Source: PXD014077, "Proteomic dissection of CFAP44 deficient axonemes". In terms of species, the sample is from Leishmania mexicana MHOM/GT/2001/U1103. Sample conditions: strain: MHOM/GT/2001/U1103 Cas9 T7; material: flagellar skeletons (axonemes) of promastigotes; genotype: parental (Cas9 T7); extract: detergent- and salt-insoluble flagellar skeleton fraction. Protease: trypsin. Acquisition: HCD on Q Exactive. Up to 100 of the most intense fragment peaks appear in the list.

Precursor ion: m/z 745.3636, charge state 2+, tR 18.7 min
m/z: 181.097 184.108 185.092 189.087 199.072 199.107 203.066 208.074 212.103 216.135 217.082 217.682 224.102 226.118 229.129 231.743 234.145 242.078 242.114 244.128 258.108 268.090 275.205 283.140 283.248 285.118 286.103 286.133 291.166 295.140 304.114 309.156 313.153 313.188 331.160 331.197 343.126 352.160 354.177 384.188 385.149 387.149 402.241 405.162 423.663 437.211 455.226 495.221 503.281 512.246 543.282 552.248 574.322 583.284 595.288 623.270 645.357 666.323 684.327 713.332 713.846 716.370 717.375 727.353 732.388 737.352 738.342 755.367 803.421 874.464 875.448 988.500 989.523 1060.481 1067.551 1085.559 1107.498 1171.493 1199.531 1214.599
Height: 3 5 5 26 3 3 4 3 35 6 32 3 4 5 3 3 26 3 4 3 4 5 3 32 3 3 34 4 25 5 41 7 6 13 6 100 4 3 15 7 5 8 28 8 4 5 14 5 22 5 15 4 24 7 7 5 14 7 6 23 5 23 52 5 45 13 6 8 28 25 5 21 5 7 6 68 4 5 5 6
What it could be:
- TSDTPNAASAATAPSK	secure
PTMs: none
Chemical formula: C60H100N18O26
Calculated mass: 1488.7056 Da
Mass error: +4.7 ppm
Bonds covered: 12 of 15
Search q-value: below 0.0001
Source protein: Uncharacterized protein (LMXM_08_0380, E9AMB7)
Order taken from the database: T1-S2, T12-A13, S15-K16
Peak labels:
  181.097 internal TP-H2O
  184.108 internal PN-CO
  185.092 internal PS
  189.087 b2
  199.072 internal DT-H2O
  199.107 internal TP
  203.066 internal SD
  212.103 internal PN
  216.135 y2-H2O
  217.082 internal DT
  226.118 internal AAT-H2O
  234.145 y2
  244.128 internal AAT
  283.140 internal PNA
  286.103 b3-H2O
  295.140 internal TPN-H2O
  304.114 b3
  313.153 internal TPN
  313.188 y3-H2O
  331.160 internal SAAT
  331.197 y3
  354.177 internal PNAA
  384.188 internal TPNA
  387.149 b4-H2O
  405.162 b4
  503.281 y5
  512.246 internal PNAASA
  543.282 y12 2+
  574.322 y6
  645.357 y7
  732.388 y8
  803.421 y9
  874.464 y10
  988.500 y11
  1067.551 y12-H2O
  1085.559 y12